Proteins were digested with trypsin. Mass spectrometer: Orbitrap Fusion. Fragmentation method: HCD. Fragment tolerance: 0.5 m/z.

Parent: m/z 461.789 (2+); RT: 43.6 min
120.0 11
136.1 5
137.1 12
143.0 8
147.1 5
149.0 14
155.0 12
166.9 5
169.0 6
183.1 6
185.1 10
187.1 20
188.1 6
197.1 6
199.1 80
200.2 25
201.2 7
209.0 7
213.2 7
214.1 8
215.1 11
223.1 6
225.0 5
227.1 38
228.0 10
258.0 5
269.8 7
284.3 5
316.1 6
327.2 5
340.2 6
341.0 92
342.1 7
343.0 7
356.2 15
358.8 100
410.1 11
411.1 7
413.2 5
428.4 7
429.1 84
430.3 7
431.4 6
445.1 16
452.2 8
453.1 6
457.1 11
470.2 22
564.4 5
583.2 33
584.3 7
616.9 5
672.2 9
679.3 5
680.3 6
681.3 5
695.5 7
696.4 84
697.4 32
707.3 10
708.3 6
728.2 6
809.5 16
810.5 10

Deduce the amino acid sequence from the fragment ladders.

A precursor at m/z 461.789 with charge 2+ means a neutral mass of 921.563 Da.

The y-ion series, read from the C-terminus, with a start of 19.018 (water plus a proton):
y(n) 155.0: +136.0 = an unread stretch
y(n) 341.0: +186.0 = perhaps W, or A + D, or E + G, or S + V (order unknown)
y(n) 470.2: +129.2 = E
y(n) 583.2: +113.0 = L/I
y(n) 696.4: +113.2 = L/I
y(n) 809.5: +113.1 = L/I
MH+ exceeds the last y ion by 113.1, corresponding to L/I

b ions: N-terminus first, starting mass one proton (1.007):
b2 227.1: +226.1 = perhaps E + P, or L/I + L/I (order unknown)
b3 340.2: +113.1 = L/I

What the steps support is LLLLE[186.0 Da][136.0 Da]; they leave the rest open. L stands for leucine or isoleucine, which have the same mass.

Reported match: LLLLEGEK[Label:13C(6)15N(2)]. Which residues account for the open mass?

- GE: calculated 186.064, observed 186.0
- K[Label:13C(6)15N(2)]: calculated 136.109, observed 136.0
The peptide's calculated mass is 921.563 Da.

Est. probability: 99%
Matched peaks:
y3: 341.0
y6: 696.4
a2: 199.1
b2: 227.1
y5: 583.2
y6 iso1: 697.4
y4: 470.2
y7: 809.5
y1: 155.0
y7 iso1: 810.5
y4-H2O: 452.2
y5 iso1: 584.3
b2-H2O: 209.0
b3: 340.2
y6-NH3: 679.3